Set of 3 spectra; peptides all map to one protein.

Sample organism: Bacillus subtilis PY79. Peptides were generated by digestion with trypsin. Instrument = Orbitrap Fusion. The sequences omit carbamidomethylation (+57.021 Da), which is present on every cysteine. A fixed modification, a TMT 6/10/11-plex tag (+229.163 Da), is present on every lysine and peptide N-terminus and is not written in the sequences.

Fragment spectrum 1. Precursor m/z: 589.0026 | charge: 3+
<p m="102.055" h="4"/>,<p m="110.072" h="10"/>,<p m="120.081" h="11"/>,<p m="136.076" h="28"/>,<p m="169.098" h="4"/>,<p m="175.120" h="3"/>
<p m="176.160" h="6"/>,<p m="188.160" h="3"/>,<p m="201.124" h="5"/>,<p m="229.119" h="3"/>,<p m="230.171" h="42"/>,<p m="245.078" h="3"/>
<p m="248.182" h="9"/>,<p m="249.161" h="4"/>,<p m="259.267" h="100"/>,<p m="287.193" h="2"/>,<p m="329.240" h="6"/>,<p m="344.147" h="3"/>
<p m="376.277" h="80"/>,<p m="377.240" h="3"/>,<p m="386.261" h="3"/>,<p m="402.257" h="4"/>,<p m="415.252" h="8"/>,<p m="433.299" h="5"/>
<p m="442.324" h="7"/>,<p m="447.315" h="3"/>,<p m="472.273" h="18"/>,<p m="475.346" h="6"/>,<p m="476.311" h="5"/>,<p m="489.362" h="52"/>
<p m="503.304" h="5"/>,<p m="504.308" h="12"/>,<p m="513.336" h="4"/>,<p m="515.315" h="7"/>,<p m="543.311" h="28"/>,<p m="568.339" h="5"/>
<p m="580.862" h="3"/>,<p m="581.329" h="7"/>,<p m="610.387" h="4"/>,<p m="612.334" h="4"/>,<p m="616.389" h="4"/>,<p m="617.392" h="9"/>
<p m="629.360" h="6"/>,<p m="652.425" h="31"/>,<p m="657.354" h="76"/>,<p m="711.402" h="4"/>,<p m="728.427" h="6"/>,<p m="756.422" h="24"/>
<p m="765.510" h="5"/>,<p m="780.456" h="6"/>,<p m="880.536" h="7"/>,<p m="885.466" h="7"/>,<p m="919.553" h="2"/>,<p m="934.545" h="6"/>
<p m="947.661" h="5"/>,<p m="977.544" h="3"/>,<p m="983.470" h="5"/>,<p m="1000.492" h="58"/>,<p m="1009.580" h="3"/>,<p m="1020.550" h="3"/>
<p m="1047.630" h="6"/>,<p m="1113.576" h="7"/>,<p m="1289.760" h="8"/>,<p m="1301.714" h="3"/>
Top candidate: GQGANVEDLYIK
Chance of being right: 99%
Fragment assignments:
376.277  y(1)
489.362  y(2)
652.425  y(3)
765.510  y(4)
880.536  y(5)
1009.580  y(6)
287.193  b(1)
415.252  b(2)
472.273  b(3)
543.311  b(4)
657.354  b(5)
756.422  b(6)
885.466  b(7)
1000.492  b(8)
1113.576  b(9)
983.470  b(8)-17
515.315  a(4)
629.360  a(5)
728.427  a(6)
201.124  internal VE-28
229.119  internal VE
245.078  internal ED
344.147  internal VED
102.055  immonium E
136.076  immonium Y
230.171  whole tag

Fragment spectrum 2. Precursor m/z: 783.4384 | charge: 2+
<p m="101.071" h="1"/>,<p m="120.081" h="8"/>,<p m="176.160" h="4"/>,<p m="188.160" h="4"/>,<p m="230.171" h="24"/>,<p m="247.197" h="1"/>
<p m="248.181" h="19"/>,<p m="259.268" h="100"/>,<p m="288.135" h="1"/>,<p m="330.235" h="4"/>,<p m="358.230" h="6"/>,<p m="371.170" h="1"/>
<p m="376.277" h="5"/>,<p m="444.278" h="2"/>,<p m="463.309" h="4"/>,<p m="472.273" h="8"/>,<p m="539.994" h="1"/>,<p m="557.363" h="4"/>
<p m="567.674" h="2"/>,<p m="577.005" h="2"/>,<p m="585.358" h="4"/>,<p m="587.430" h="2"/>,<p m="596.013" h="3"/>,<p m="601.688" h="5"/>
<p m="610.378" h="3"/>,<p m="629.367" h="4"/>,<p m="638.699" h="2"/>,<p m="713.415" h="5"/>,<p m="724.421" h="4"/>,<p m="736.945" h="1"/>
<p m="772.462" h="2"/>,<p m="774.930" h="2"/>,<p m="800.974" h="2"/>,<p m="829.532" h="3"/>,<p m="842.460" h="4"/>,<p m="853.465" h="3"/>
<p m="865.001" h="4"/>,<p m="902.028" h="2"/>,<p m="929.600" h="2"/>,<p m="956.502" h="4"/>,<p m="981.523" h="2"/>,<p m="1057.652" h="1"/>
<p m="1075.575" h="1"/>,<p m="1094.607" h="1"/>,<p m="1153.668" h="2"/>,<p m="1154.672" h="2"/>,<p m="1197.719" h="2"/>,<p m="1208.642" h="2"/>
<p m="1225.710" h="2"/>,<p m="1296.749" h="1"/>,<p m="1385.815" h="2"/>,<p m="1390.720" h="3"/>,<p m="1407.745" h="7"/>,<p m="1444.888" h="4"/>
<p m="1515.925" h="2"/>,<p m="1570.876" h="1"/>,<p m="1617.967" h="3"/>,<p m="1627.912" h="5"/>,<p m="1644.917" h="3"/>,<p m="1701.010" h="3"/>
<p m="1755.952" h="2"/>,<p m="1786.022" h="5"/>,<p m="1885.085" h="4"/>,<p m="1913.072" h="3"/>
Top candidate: QNLQENFSK
Chance of being right: 99%
Fragment assignments:
376.277  y(1)
463.309  y(2)
610.378  y(3)
724.421  y(4)
853.465  y(5)
981.523  y(6)
1094.607  y(7)
1208.642  y(8)
358.230  b(1)
472.273  b(2)
585.358  b(3)
713.415  b(4)
842.460  b(5)
956.502  b(6)
330.235  a(1)
444.278  a(2)
557.363  a(3)
774.930  precursor-17^2
101.071  immonium Q
120.081  immonium F
230.171  whole tag

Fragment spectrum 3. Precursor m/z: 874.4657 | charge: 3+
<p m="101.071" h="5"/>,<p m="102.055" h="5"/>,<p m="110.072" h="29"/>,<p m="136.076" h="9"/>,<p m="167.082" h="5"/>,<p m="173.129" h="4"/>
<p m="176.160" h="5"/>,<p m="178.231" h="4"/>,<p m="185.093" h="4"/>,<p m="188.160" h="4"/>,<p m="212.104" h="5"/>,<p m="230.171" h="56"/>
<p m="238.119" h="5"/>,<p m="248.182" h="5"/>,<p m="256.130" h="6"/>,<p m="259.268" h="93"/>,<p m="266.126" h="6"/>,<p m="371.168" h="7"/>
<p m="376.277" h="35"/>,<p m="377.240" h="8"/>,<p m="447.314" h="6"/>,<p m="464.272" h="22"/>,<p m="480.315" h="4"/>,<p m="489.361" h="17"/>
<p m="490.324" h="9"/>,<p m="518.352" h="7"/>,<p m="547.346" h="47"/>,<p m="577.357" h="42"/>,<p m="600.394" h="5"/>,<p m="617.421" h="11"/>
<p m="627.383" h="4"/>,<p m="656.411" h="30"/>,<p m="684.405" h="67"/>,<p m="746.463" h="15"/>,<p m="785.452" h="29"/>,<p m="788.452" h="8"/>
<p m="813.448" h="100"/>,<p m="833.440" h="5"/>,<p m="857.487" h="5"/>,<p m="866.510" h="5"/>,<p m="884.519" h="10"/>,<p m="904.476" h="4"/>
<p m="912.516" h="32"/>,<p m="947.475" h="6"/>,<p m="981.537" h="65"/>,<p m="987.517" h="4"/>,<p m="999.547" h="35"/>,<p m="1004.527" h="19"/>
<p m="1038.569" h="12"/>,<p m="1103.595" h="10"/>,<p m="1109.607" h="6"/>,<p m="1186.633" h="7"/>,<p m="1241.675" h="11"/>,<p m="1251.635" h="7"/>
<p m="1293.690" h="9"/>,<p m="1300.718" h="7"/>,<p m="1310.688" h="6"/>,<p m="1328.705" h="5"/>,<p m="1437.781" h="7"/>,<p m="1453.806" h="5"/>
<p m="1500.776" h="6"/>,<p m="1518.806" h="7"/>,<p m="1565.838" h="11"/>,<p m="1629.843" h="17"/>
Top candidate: FLGHEVSIESPSAYEEQLK
Chance of being right: 99%
Fragment assignments:
376.277  y(1)
489.361  y(2)
617.421  y(3)
746.463  y(4)
1038.569  y(6)
1109.607  y(7)
1293.690  y(9)
377.240  b(1)
490.324  b(2)
547.346  b(3)
684.405  b(4)
813.448  b(5)
912.516  b(6)
999.547  b(7)
1241.675  b(9)
1328.705  b(10)
600.394  y(3)-17
981.537  b(7)-18
1310.688  b(10)-18
656.411  a(4)
785.452  a(5)
884.519  a(6)
1300.718  a(10)
167.082  internal SP-18
185.093  internal SP
238.119  internal PSA-18
256.130  internal PSA
101.071  immonium Q
102.055  immonium E
110.072  immonium H
136.076  immonium Y
230.171  whole tag

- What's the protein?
  Glycine--tRNA ligase beta subunit (glyS, P54381).

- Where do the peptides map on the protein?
  GQGANVEDLYIK (97-108), FLGHEVSIESPSAYEEQLK (190-208), QNLQENFSK (611-619).

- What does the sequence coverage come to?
  Sequence coverage: 40/679 residues, 6%.